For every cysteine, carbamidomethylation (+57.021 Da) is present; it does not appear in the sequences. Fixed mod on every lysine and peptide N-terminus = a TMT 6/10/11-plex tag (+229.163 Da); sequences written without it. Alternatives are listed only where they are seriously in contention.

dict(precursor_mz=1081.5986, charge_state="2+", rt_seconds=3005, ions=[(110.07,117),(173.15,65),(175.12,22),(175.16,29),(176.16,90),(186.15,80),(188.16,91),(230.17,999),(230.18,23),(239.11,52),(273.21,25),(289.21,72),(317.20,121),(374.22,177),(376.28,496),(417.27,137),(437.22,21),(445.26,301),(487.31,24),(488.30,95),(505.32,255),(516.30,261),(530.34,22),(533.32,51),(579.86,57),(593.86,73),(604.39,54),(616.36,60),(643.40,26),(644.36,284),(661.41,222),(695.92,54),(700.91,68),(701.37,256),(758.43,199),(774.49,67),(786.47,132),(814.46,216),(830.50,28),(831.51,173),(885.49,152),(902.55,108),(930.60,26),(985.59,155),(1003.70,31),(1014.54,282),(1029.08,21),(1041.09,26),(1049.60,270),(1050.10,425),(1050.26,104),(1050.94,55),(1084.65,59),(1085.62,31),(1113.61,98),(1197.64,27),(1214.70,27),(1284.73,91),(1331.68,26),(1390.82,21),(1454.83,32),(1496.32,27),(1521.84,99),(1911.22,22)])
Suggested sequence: SGAAQGLAEVM[Oxidation]AGLGVEK (confident)
Explained intensity: 79%; Cleavages seen: 17 of 17; Source protein: Stalled ribosome sensor GCN1 (Gcn1, E9PVA8); Residues: 1714-1731; Organism: Mus musculus; Order not fixed by the main ion series: none
Marked peaks:
intact tag: 230.17
a1: 289.21
b1: 317.20
b2: 374.22
y1: 376.28
a3: 417.27
b3: 445.26
y2-H2O: 487.31
a4: 488.30
y2: 505.32
b4: 516.30
y3: 604.39
a5: 616.36
y4-H2O: 643.40
b5: 644.36
y4: 661.41
b6: 701.37
y5: 774.49
a7: 786.47
b7: 814.46
y6: 831.51
b8: 885.49
y7: 902.55
y8-CH4SO: 985.59
b9: 1014.54
p-CH4SO²⁺: 1049.60
p-CH4SO²⁺ M+1: 1050.10
y9-CH4SO: 1084.65
a10: 1085.62
b10: 1113.61
y11-CH4SO: 1284.73
b12: 1331.68
y13-CH4SO: 1454.83

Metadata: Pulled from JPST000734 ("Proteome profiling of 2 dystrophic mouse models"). Species sampled: Mus musculus. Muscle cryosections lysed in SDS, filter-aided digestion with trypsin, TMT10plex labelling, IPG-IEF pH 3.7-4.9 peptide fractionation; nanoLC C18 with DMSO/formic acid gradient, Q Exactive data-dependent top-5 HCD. The digestion used trypsin. Which instrument and fragmentation? Q Exactive and HCD.